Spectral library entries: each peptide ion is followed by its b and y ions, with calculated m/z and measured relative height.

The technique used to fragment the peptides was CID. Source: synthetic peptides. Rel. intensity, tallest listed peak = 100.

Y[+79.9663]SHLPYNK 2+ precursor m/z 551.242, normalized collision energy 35
261.156:8.0 (y2);
386.211:42.0 (y6 2+);
424.219:4.0 (y3);
429.727:4.0 (y7 2+);
468.128:36.0 (b3);
478.189:2.0 (b7 2+);
521.272:100.0 (y4);
581.212:59.0 (b4);
634.356:22.0 (y5);
678.265:3.0 (b5);
771.415:4.0 (y6);
841.328:20.0 (b6);
858.447:2.0 (y7);
955.371:17.0 (b7)

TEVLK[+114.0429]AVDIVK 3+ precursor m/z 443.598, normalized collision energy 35
147.113:4.0 (y1);
231.098:29.0 (b2);
237.650:1.0 (y4 2+);
246.181:3.0 (y2);
287.184:3.0 (y5 2+);
322.703:2.0 (y6 2+);
330.166:33.0 (b3);
343.198:21.0 (b5 2+);
359.265:7.0 (y3);
378.716:6.0 (b6 2+);
428.250:19.0 (b7 2+);
474.292:38.0 (y4);
485.764:6.0 (b8 2+);
500.313:58.0 (y8 2+);
542.306:5.0 (b9 2+);
549.848:100.0 (y9 2+);
573.361:31.0 (y5);
591.840:5.0 (b10 2+);
614.369:2.0 (y10 2+);
644.398:35.0 (y6);
685.388:3.0 (b5);
756.425:5.0 (b6);
886.536:5.0 (y7)

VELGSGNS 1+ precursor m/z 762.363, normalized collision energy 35
364.146:7.0 (y4);
421.168:15.0 (y5);
486.256:7.0 (b5);
534.252:100.0 (y6);
543.277:9.0 (b6);
657.320:39.0 (b7)

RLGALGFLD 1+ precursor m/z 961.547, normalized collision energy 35
327.214:2.0 (b3);
398.251:3.0 (b4);
511.335:3.0 (b5);
564.303:1.0 (y5);
568.357:6.0 (b6);
715.425:19.0 (b7);
805.445:4.0 (y8);
828.509:100.0 (b8)

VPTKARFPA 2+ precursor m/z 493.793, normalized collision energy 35
187.108:3.0 (y2);
197.128:4.0 (b2);
298.176:3.0 (b3);
327.208:4.0 (b6 2+);
334.176:3.0 (y3);
345.208:3.0 (y6 2+);
395.732:23.0 (y7 2+);
400.742:5.0 (b7 2+);
426.271:8.0 (b4);
444.259:100.0 (y8 2+);
449.269:12.0 (b8 2+);
561.314:27.0 (y5);
653.409:3.0 (b6);
689.409:14.0 (y6);
790.457:25.0 (y7);
800.478:7.0 (b7);
887.510:3.0 (y8)

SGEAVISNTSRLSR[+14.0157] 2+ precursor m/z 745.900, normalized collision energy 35
274.103:9.0 (b3);
276.167:5.0 (y2);
345.140:30.0 (b4);
389.251:9.0 (y3);
424.241:4.0 (y7 2+);
444.209:32.0 (b5);
467.757:9.0 (y8 2+);
524.299:8.0 (y9 2+);
545.352:3.0 (y4);
551.778:3.0 (b11 2+);
557.293:10.0 (b6);
573.833:10.0 (y10 2+);
608.320:2.0 (b12 2+);
609.352:100.0 (y11 2+);
632.384:7.0 (y5);
644.325:4.0 (b7);
651.836:6.0 (b13 2+);
673.873:11.0 (y12 2+);
702.384:13.0 (y13 2+);
733.432:7.0 (y6);
847.474:4.0 (y7);
859.416:4.0 (b9);
934.506:15.0 (y8);
1047.591:14.0 (y9);
1102.549:12.0 (b11);
1146.659:2.0 (y10);
1215.633:10.0 (b12);
1302.665:52.0 (b13)

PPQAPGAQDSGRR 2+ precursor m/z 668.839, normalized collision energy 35
323.171:10.3 (b3);
394.208:17.9 (b4);
395.202:5.1 (y7 2+);
472.239:5.1 (y9 2+);
475.274:66.7 (y4);
507.757:7.7 (y10 2+);
548.283:5.1 (b6);
571.787:28.2 (y11 2+);
581.784:12.8 (b12 2+);
590.300:33.3 (y5);
619.320:10.3 (b7);
620.313:51.3 (y12 2+);
747.378:5.1 (b8);
862.405:100.0 (b9);
943.470:17.9 (y9);
1014.508:5.1 (y10);
1162.560:51.3 (b12)

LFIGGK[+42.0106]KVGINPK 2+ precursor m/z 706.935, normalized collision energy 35
244.166:18.0 (y2);
261.160:14.0 (b2);
329.700:1.0 (b6 2+);
358.208:13.0 (y3);
374.244:3.0 (b3);
431.265:2.0 (b4);
443.281:1.0 (b8 2+);
463.295:2.0 (y8 2+);
471.293:3.0 (y4);
488.287:1.0 (b5);
491.806:5.0 (y9 2+);
520.317:36.0 (y10 2+);
528.314:30.0 (y5);
576.859:100.0 (y11 2+);
585.356:3.0 (b11 2+);
627.382:23.0 (y6);
633.882:3.0 (b12 2+);
650.393:28.0 (y12 2+);
658.392:12.0 (b6);
755.477:22.0 (y7);
786.487:5.0 (b7);
885.556:20.0 (b8);
925.583:7.0 (y8);
942.577:6.0 (b9);
982.604:18.0 (y9);
1039.626:57.0 (y10);
1055.661:21.0 (b10);
1152.710:24.0 (y11);
1169.704:48.0 (b11);
1266.757:1.0 (b12)

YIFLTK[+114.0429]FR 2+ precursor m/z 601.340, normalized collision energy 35
277.155:29.0 (b2);
322.187:19.0 (y2);
333.190:1.0 (y4 2+);
424.223:27.0 (b3);
463.266:34.0 (y6 2+);
519.808:5.0 (y7 2+);
537.307:10.0 (b4);
564.325:26.0 (y3);
638.355:7.0 (b5);
665.373:60.0 (y4);
778.457:33.0 (y5);
880.493:12.0 (b6);
925.525:100.0 (y6);
1027.561:4.0 (b7)

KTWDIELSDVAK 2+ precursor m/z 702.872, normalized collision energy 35
218.150:7.0 (y2);
230.150:5.0 (b2);
317.218:23.0 (y3);
381.206:2.0 (y7 2+);
387.195:1.0 (b6 2+);
416.229:6.0 (b3);
432.245:9.0 (y4);
443.737:2.0 (b7 2+);
487.253:3.0 (b8 2+);
495.261:1.0 (y9 2+);
519.277:23.0 (y5);
531.256:41.0 (b4);
544.767:6.0 (b9 2+);
588.301:3.0 (y10 2+);
594.301:1.0 (b10 2+);
629.819:2.0 (b11 2+);
632.361:36.0 (y6);
638.825:3.0 (y11 2+);
644.340:21.0 (b5);
761.404:64.0 (y7);
773.383:16.0 (b6);
874.488:90.0 (y8);
886.467:14.0 (b7);
973.499:8.0 (b8);
989.515:51.0 (y9);
1088.526:42.0 (b9);
1175.594:87.0 (y10);
1187.594:23.0 (b10);
1258.631:39.0 (b11);
1276.642:100.0 (y11)

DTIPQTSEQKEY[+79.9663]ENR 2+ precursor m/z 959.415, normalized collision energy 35
289.162:1.0 (y2);
427.219:2.0 (b4);
629.302:1.0 (b11 2+);
661.234:4.0 (y4);
682.280:2.0 (y10 2+);
743.357:1.0 (b7);
746.309:1.0 (y11 2+);
790.277:2.0 (y5);
794.836:100.0 (y12 2+);
851.378:6.0 (y13 2+);
872.400:1.0 (b8);
901.901:21.0 (y14 2+);
918.372:2.0 (y6);
1175.473:1.0 (y8);
1257.596:2.0 (b11);
1262.505:4.0 (y9);
1363.553:7.0 (y10);
1500.625:1.0 (b12);
1588.664:5.0 (y12);
1629.668:3.0 (b13)

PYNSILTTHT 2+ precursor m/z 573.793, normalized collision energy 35
257.124:20.0 (y2);
261.123:38.0 (b2);
343.198:4.0 (y6 2+);
358.172:15.0 (y3);
375.166:50.0 (b3);
386.714:2.0 (y7 2+);
443.735:17.0 (y8 2+);
459.220:56.0 (y4);
462.198:22.0 (b4);
514.264:96.0 (b9 2+);
525.267:4.0 (y9 2+);
685.388:25.0 (y6);
688.366:29.0 (b6);
772.420:38.0 (y7);
789.414:7.0 (b7);
886.463:100.0 (y8);
890.462:22.0 (b8);
1027.521:2.0 (b9);
1049.526:13.0 (y9)